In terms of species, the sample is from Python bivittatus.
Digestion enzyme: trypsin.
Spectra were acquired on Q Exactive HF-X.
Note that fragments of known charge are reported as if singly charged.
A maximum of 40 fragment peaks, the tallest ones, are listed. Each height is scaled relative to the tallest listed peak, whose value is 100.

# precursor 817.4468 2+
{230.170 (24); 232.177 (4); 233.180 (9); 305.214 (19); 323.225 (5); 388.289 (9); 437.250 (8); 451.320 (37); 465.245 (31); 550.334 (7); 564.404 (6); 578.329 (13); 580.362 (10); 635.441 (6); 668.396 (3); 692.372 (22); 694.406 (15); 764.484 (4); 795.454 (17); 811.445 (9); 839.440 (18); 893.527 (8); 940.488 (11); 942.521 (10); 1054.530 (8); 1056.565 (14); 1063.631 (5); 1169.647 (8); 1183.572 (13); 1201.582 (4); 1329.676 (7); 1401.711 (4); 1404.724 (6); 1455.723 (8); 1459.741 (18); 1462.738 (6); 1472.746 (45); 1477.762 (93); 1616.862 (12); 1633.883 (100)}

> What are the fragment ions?
451.320 = y1 +K(+304.21) | 580.362 = y2 +E | 694.406 = y3 +N | 795.454 = y4 +T | 942.521 = y5 +F | 1056.565 = y6 +N | 1169.647 = y7 +I | 465.245 = b1 +(+304.21)-C(+57.02) | 578.329 = b2 +I | 692.372 = b3 +N | 839.440 = b4 +F | 940.488 = b5 +T | 1054.530 = b6 +N | 1183.572 = b7 +E | 437.250 = a1 | 550.334 = a2 | 811.445 = a4 | 1633.883 = precursor | 305.214 = whole tag

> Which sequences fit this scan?
(+304.21)-C(+57.02)INFTNEK(+304.21)
Certainty: near certain
Not ruled out: none close